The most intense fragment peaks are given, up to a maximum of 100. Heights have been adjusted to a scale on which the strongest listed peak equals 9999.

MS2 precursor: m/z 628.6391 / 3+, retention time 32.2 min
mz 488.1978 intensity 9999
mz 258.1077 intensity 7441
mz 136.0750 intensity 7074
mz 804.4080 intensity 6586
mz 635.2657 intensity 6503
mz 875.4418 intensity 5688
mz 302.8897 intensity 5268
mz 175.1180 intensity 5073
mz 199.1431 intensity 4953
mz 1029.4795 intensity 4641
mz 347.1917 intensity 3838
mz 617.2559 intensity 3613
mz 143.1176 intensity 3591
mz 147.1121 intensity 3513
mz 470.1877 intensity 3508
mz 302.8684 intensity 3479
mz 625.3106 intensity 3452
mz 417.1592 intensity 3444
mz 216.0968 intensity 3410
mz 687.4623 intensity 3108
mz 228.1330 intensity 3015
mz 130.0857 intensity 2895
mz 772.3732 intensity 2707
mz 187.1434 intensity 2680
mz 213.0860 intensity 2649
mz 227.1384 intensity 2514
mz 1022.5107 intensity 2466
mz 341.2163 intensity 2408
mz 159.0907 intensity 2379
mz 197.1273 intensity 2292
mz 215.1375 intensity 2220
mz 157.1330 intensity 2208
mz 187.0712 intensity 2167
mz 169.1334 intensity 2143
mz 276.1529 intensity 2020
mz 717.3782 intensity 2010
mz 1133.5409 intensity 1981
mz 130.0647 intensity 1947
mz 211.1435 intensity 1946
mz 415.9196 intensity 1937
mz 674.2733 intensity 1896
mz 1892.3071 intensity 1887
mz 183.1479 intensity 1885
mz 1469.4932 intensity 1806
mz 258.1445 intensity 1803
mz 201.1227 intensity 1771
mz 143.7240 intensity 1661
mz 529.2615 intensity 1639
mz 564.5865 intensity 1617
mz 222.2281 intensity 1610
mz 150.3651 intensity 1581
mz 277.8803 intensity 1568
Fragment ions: y1 at 147.1121, y2 at 276.1529, y3 at 347.1917, y6 at 717.3782, y7 at 804.4080, y8 at 875.4418, y9 at 1022.5107, b4 at 417.1592, b5 at 488.1978, b6 at 635.2657, y1-NH3 at 130.0857, y2-H2O at 258.1445, y10-NH3 at 1133.5409, b2-H2O at 213.0860, b5-H2O at 470.1877, b6-H2O at 617.2559, internal GEA at 258.1077
Proposed sequence: (ac)-STGEAFVQFASQEIAEK
Match probability: 90%
Modified residues: acetylation on the N-terminus
Mass error: +0.3 ppm
Explained intensity: 42%
Bonds covered: 10 of 16

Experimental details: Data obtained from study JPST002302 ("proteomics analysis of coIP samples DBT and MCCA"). Sample from Mus musculus. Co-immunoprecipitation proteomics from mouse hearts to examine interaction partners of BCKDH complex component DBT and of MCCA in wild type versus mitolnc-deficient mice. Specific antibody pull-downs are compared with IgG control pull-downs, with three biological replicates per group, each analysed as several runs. Recorded for this sample: treatment: anti-MCCA antibody pull-down. Digestion of the proteins employed trypsin. Instrument used: Q Exactive. Fragmentation used: HCD.